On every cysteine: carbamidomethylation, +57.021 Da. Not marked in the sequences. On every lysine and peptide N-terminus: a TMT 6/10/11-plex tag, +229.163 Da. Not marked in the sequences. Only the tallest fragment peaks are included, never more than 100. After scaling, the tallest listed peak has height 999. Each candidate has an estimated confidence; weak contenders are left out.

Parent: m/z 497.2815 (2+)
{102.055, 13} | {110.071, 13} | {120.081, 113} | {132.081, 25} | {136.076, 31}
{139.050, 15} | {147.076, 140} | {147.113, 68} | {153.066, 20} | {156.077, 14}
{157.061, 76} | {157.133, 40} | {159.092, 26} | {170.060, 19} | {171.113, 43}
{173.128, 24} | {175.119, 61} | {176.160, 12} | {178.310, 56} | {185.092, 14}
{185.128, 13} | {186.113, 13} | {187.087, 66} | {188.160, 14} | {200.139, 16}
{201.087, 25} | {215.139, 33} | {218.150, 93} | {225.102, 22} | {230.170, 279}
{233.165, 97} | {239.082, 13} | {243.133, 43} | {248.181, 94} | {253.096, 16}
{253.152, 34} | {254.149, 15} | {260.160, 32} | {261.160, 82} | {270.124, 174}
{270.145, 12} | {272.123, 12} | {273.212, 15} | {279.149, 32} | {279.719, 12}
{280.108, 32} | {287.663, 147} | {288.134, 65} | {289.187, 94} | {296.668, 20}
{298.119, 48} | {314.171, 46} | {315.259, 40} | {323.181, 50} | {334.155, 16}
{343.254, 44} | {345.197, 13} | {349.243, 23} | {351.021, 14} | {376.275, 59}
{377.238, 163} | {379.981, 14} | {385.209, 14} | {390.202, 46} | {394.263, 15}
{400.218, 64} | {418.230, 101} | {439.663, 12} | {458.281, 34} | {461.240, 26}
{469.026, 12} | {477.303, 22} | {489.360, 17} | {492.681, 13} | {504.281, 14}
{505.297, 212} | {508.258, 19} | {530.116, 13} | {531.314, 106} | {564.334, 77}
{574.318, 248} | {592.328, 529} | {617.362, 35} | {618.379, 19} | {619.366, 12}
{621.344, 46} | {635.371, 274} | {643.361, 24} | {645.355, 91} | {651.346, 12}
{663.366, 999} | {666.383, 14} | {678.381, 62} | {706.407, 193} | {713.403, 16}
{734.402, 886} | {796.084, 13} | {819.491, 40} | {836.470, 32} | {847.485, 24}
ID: FQSAAIGA, 0.98
PTMs: only the fixed ones; Chemical formula: C42[13C]4H73N10[15N]O13; Precursor error: -0.9 ppm; Explained intensity: 60%; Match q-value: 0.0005
Interpreted peaks:
- 663.366: b4
- 734.402: b5
- 592.328: b3
- 230.170: intact tag
- 635.371: a4
- 574.318: b3-18
- 505.297: b2
- 706.407: a5
- 377.238: b1
- 147.076: y2
- 120.081: imm(F)
- 645.355: b4-18
- 564.334: a3
- 171.113: internal-IG
- 157.133: internal-AI-28
- 819.491: a6
- 260.160: y3
- 847.485: b6
- 349.243: a1
- 477.303: a2
- 185.128: internal-AI

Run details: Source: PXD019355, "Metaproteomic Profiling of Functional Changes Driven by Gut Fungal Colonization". This one is from Mus musculus. Sample conditions: material: jejunal tissue. The proteins had been digested by trypsin. Spectra were acquired by HCD fragmentation; the instrument was Orbitrap Fusion Lumos.